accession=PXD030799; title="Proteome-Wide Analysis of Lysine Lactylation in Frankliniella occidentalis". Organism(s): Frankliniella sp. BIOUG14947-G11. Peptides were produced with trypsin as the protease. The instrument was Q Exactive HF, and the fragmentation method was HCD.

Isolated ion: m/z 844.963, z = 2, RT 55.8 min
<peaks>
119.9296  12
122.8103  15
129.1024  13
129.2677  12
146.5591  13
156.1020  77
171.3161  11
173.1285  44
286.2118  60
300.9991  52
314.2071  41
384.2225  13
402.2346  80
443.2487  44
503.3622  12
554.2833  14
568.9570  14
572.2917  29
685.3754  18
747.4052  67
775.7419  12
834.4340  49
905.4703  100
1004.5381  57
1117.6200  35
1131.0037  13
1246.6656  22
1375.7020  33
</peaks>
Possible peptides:
- K(+72.02)LEELVASPTFPGTK	strong, 90%
Modified residues: lactylation on K1 | Chemical formula: C77H125N17O25 | Theoretical neutral mass: 1687.9033 Da | Explained intensity: 75% | Cleavages seen: 8 of 14 | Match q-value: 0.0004 | Neutral mass: 1687.911 Da | Order not shown by the fragments: K1-L2, P9-F11, P12-K15
Explained peaks: y_1-H2O = 129.1024; a_1 = 173.1285; a_2 = 286.2118; b_2 = 314.2071; y_4-H2O = 384.2225; y_4 = 402.2346; b_3 = 443.2487; b_4-H2O = 554.2833; b_4 = 572.2917; b_5 = 685.3754; y_7 = 747.4052; y_8 = 834.4340; y_9 = 905.4703; y_10 = 1004.5381; y_11 = 1117.6200; y_12 = 1246.6656; y_13 = 1375.7020